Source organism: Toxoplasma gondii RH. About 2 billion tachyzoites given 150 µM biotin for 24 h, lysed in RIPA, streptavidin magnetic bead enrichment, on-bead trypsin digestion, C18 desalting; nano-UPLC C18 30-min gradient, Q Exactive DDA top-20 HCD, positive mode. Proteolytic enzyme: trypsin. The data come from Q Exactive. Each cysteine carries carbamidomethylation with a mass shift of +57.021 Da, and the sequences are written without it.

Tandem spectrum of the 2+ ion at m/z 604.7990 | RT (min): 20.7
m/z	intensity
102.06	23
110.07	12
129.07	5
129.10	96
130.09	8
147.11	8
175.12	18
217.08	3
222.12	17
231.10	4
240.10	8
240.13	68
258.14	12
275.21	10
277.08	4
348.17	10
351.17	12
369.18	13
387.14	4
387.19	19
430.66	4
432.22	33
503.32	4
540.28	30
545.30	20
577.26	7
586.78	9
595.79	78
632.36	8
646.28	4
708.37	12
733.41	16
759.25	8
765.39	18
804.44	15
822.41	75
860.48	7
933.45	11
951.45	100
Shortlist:
1. EKEGGYIGAER 99%
Modifications: none
Molecular formula: C51H81N15O19
Theoretical neutral mass: 1207.5833 Da
Matched intensity: 65%
Backbone bonds with an ion: 8 of 10
Order taken from the database: G8-E10
Identified fragments: 102.06: a1 | 129.07: GA internal | 175.12: y1 | 240.13: b2-H2O | 258.14: b2 | 369.18: b3-H2O | 387.19: b3 | 432.22: y4 | 540.28: y10(2+) | 545.30: y5 | 595.79: prec-H2O(2+) | 646.28: b6-H2O | 708.37: y6 | 765.39: y7 | 822.41: y8 | 951.45: y9